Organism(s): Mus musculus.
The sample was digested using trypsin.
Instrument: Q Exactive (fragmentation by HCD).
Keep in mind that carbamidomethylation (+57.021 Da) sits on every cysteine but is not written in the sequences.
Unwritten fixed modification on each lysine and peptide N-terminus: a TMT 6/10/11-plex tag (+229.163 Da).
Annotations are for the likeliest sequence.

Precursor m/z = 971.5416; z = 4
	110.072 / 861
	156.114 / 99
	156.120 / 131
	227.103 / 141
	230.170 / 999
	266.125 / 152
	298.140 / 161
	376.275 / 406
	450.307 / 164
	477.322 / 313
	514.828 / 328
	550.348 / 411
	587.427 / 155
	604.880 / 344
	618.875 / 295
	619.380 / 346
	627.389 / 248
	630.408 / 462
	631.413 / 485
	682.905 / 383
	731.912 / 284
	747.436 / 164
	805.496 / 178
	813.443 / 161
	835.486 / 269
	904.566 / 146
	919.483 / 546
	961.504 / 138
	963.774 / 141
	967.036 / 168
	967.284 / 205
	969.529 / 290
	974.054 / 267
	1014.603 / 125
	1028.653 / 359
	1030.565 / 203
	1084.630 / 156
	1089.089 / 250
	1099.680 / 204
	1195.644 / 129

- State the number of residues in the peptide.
  Length: 26 residues.

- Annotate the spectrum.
  immonium H 110.07 | whole tag 230.17 | int HQ 266.13 | y1 376.28 | b4++ 450.31 | y2 477.32 | b5++ 514.83 | b6++ 550.35 | b1 587.43 | b7++ 618.88 | b7++ iso1 619.38 | y7++ 631.41 | b8++ 682.91 | y5 805.50 | y6 904.57 | precursor-H2O++++ 967.04 | precursor-NH3++++ 967.28 | y13++ 974.05 | b5 1028.65 | y15++ 1089.09 | b6 1099.68

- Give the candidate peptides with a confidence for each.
  KALQEAHQQTLDDLQAEEDKVNTLTK (firm)

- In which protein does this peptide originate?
  Myosin-2 (Myh2, G3UW82), residues 1004 to 1029 (shared; other genes: 3).

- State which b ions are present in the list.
  b1, b4, b5, b6, b7 and b8.